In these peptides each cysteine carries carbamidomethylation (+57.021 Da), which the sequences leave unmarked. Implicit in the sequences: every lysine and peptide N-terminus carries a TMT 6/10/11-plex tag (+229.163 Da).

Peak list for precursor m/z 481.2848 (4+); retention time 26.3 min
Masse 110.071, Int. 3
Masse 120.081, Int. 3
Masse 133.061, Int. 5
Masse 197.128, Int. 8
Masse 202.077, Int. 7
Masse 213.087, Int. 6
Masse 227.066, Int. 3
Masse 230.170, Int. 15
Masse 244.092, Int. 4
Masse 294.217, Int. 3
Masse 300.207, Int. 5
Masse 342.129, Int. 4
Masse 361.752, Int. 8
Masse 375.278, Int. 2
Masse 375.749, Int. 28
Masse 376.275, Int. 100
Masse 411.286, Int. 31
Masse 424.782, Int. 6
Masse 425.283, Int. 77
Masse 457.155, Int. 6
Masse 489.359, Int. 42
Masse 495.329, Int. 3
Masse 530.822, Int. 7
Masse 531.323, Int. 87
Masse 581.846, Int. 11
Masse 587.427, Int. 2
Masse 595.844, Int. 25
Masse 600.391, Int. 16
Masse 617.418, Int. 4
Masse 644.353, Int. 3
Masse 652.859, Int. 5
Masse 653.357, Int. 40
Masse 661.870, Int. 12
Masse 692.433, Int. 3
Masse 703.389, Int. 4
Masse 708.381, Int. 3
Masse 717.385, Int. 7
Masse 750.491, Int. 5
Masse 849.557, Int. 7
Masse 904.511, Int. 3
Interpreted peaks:
ion	m/z
y1	376.275
y2	489.359
y3	617.418
b1	587.427
b1²⁺	294.217
b2	750.491
b2²⁺	375.749
b3	849.557
b3²⁺	425.283
b5²⁺	531.323
b6²⁺	595.844
b7²⁺	653.357
b8²⁺	717.385
y3-NH3	600.391
b7-H2O²⁺	644.353
b8-H2O²⁺	708.381
internal-VP	197.128
internal-PD	213.087
internal-DQ	244.092
internal-PDE	342.129
internal-PDED	457.155
intact tag	230.170
Proposed peptide: KYVPDEDQLK
Match probability: 99%
Mods: only the fixed ones
Intensity explained: 80%
Cleavages seen: 8 of 9
Observed mass: 1921.110 Da
Stretches of unproven order: P4-D5

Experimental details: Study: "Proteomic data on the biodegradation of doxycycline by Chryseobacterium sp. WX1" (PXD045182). Taxonomy: Chryseobacterium sp. P567. Recorded for this sample: strain: WX1; material: cells; time: 24 h; medium: doxycycline degradation medium. Cleavage enzyme: trypsin. These are HCD spectra acquired on Orbitrap Exploris 480.